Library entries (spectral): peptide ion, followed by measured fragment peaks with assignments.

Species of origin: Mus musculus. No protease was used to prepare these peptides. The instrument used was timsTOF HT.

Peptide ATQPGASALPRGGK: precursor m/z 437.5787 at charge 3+
913.521 [37%] y10
856.512 [7%]
856.497 [21%] y9
785.467 [48%] y8
785.429 [6%]
699.423 [5%]
698.431 [27%] y7
648.330 [18%]
628.399 [15%]
627.396 [14%] y6
570.338 [6%]
566.799 [10%]
561.810 [18%]
561.800 [5%]
561.308 [6%] y12-NH3++
560.822 [8%]
535.280 [5%]
534.296 [7%]
522.800 [5%]
514.352 [6%]
514.310 [100%] y5
505.790 [88%] y11++
497.285 [27%] y5-NH3
497.267 [14%]
496.788 [6%] y11-H2O++
496.769 [14%]
494.282 [6%]
494.240 [10%]
491.257 [7%]
486.246 [5%]
485.284 [5%]
469.280 [7%]
463.271 [5%]
457.264 [6%] y10++
441.753 [8%]
439.298 [5%]
432.220 [5%]
426.887 [5%]
423.204 [6%]
416.567 [16%]
409.135 [5%]
405.543 [5%]
403.737 [6%]
402.547 [5%]
393.235 [9%] y8++
387.876 [6%]
386.212 [10%]
384.187 [8%] int. TQPG
383.229 [5%]
374.695 [5%]
374.200 [7%]
368.207 [5%]
364.009 [6%]
362.211 [6%]
355.720 [5%]
345.205 [7%]
322.652 [6%]
309.157 [5%]
299.181 [5%]
292.684 [5%]
272.161 [5%] int. SAL
244.124 [5%]
240.085 [5%]
216.097 [5%] int. GAS
Probability: 0.99

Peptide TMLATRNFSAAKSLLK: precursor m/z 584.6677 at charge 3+
932.502 [4%]
878.469 [3%]
826.482 [6%]
825.967 [10%] y15++
822.424 [3%]
817.973 [3%]
817.514 [9%] y8
810.965 [4%]
798.794 [4%]
790.439 [5%]
761.477 [3%]
760.990 [3%]
760.452 [100%] y14++
751.942 [6%] y14-NH3++
751.454 [8%]
751.439 [6%] y14-H2O++
751.413 [3%]
731.488 [4%]
718.376 [3%]
713.193 [3%]
704.410 [44%] y13++ 13C
703.911 [41%] y13++
703.384 [5%]
695.904 [6%]
695.394 [4%] y13-NH3++
694.909 [3%] y13-H2O++
688.859 [5%]
687.405 [3%]
687.396 [3%]
673.404 [4%]
668.393 [13%] y12++
659.447 [11%] y6
659.323 [4%]
640.867 [4%]
640.336 [3%]
638.359 [3%]
630.861 [4%]
618.701 [3%]
618.347 [3%]
616.857 [4%]
612.923 [3%]
588.409 [5%] y5
586.301 [4%]
581.324 [3%]
578.658 [3%] precursor-H2O+++
574.315 [4%]
573.349 [4%]
572.993 [4%]
568.796 [4%]
564.650 [7%]
551.651 [6%]
551.318 [5%]
545.806 [4%]
533.097 [4%]
508.037 [3%]
507.975 [7%]
507.302 [22%] y14+++
502.757 [3%] b9-H2O++
460.310 [4%] y4
443.307 [3%]
407.277 [3%]
260.195 [4%] y2
233.094 [6%] b2
205.096 [3%]
Probability: 0.99

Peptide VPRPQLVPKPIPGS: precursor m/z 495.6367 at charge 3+
1128.734 [6%]
1099.705 [7%]
1030.657 [5%]
879.361 [9%]
790.548 [6%]
790.495 [29%] b7
762.501 [9%] a7
695.413 [100%] y7
693.923 [18%] y13++ 13C
693.417 [16%] y13++
691.429 [91%] b6
691.412 [6%]
690.746 [4%]
684.046 [4%]
663.430 [44%] a6
648.855 [5%]
633.876 [5%]
613.395 [9%] b11++
599.399 [6%]
599.389 [9%]
598.358 [10%] y6
590.369 [8%] int. PKPIPG
586.624 [5%]
578.344 [32%] b5
575.329 [5%]
567.331 [11%]
556.849 [8%] b10++
550.354 [5%]
549.862 [18%]
547.841 [5%] b10-H2O++
525.299 [5%]
523.663 [4%]
516.775 [4%]
514.281 [5%]
507.317 [23%]
503.289 [5%]
484.200 [8%]
480.279 [5%]
474.287 [6%]
470.261 [9%] y5
451.281 [6%]
451.272 [7%]
436.323 [5%]
436.291 [22%] int. PKPI
424.725 [4%]
419.735 [5%]
414.235 [5%]
408.299 [8%]
399.597 [4%]
398.059 [4%]
385.134 [5%]
369.223 [5%]
367.249 [5%]
367.232 [28%]
353.229 [5%] b3
348.208 [8%] y7++
346.211 [6%] b6++
340.242 [4%]
338.880 [4%]
324.115 [5%]
317.690 [5%]
289.673 [8%] b5++
260.122 [18%] y3
242.112 [13%] y3-H2O
Probability: 0.99